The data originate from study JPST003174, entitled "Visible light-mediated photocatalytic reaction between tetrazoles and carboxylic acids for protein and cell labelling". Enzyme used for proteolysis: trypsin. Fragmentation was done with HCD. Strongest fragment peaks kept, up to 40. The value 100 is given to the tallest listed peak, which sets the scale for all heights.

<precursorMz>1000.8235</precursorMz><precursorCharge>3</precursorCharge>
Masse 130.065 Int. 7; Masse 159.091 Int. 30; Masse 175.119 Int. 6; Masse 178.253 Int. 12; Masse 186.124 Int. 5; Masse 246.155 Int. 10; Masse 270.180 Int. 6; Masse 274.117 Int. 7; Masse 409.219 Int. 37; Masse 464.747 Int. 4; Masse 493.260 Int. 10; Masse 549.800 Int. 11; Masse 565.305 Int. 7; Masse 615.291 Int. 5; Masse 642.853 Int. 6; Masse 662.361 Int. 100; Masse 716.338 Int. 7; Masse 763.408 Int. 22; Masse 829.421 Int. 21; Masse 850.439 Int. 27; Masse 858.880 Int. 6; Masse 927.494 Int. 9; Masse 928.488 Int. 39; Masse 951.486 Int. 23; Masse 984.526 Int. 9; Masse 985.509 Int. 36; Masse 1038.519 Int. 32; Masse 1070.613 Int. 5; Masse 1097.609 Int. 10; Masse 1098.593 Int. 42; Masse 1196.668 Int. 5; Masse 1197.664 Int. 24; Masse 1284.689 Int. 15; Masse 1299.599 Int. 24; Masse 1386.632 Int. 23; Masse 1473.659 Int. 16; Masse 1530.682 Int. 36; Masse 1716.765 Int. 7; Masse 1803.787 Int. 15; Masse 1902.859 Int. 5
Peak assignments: 175.119 [y1], 246.155 [y2], 409.219 [y3], 565.305 [y5], 662.361 [y6], 763.408 [y7], 850.439 [y8], 951.486 [y9], 1038.519 [y10], 1299.599 [y12], 1386.632 [y13], 1473.659 [y14], 1530.682 [y15], 1716.765 [y16], 858.880 [y16(2+)], 1803.787 [y17], 1902.859 [y18], 615.291 [b5], 716.338 [b6], 829.421 [b7], 928.488 [b8], 464.747 [b8(2+)], 985.509 [b9], 493.260 [b9(2+)], 1098.593 [b10], 549.800 [b10(2+)], 1197.664 [b11], 1284.689 [b12], 642.853 [b12(2+)], 270.180 [LVG internal], 274.117 [SW internal], 159.091 [immonium W]
Leading candidate: K(+58.01)NGAWTLVGIVSWGSSTC(+57.02)STSTPGVYAR
ID confidence: 60%
Could also be: (+58.01)-KNGAWTLVGIVSWGSSTC(+57.02)STSTPGVYAR (prob. 10%)